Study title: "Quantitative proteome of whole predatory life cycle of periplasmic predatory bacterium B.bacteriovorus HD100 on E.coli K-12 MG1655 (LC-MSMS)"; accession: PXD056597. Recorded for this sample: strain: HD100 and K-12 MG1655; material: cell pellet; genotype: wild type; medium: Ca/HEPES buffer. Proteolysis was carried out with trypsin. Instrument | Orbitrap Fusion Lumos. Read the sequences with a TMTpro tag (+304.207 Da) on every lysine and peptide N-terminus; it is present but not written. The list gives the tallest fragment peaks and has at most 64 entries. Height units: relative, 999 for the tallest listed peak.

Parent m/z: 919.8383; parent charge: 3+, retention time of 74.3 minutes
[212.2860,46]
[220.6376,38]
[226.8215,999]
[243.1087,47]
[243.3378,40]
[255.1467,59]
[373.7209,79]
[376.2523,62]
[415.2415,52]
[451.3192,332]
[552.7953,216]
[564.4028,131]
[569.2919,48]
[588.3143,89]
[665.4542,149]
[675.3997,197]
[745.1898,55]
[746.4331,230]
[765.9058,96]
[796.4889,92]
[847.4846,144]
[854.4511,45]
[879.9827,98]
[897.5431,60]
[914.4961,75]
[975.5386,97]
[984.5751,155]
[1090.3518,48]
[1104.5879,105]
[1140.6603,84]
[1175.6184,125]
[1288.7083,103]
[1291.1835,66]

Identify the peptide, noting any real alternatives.
AEGLATQEALNQSGVSTMTLK
Confidence in the match: 99%

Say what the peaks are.
- 243.1087: int. NQ
- 376.2523: b_1
- 451.3192: y_1
- 564.4028: y_2
- 665.4542: y_3
- 675.3997: b_4
- 746.4331: b_5
- 796.4889: y_4
- 847.4846: b_6
- 897.5431: y_5
- 975.5386: b_7
- 984.5751: y_6
- 1104.5879: b_8
- 1140.6603: y_8
- 1175.6184: b_9
- 1288.7083: b_10

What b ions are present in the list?
b1, b4, b5, b6, b7, b8, b9 and b10.

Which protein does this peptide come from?
Glucose-6-phosphate isomerase (pgi, Q6MPU9), residues 337 to 357.

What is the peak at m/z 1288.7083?
At m/z 1288.7083: b_10, corresponding to the first 10 residues (AEGLATQEAL), charge 1+.

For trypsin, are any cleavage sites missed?
No missed cleavages.